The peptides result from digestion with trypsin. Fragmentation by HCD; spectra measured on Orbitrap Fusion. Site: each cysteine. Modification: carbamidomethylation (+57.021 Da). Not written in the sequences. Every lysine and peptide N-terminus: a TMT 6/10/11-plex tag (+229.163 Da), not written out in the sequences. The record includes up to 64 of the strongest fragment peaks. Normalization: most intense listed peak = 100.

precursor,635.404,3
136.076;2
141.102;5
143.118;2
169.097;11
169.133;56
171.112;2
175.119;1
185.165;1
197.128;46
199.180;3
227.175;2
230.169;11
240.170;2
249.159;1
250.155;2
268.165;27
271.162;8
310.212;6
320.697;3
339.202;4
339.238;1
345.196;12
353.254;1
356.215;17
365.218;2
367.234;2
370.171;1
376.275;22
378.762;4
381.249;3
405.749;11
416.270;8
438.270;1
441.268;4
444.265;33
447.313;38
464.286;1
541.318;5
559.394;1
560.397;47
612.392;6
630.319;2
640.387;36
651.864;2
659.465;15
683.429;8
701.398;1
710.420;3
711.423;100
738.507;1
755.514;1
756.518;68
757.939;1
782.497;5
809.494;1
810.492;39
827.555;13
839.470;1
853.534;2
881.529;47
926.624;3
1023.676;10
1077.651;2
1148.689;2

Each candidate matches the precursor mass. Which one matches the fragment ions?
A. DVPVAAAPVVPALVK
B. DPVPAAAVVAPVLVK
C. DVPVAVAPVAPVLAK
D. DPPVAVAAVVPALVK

C, which is DVPVAVAPVAPVLAK. Totals of matched b and y ions: 10 for A, 3 for B, 18 for C and 6 for D.

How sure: very high
Marked peaks: 376.275 y1 | 447.313 y2 | 560.397 y3 | 659.465 y4 | 756.518 y5 | 378.762 y5²⁺ | 827.555 y6 | 926.624 y7 | 1023.676 y8 | 345.196 b1 | 444.265 b2 | 541.318 b3 | 640.387 b4 | 711.423 b5 | 810.492 b6 | 881.529 b7 | 1077.651 b9 | 1148.689 b10 | 416.270 a2 | 612.392 a4 | 683.429 a5 | 782.497 a6 | 853.534 a7 | 141.102 int(AP-CO) | 143.118 int(VA-CO) | 169.097 int(AP) | 169.133 int(VP-CO) | 171.112 int(VA) | 197.128 int(VP) | 268.165 int(PVA) | 310.212 int(PVL) | 339.202 int(AVAP) | 365.218 int(PVAP) | 367.234 int(VPVA) | 381.249 int(APVL) | 438.270 int(PVAVA) | 464.286 int(PVAPV) | 230.169 intact tag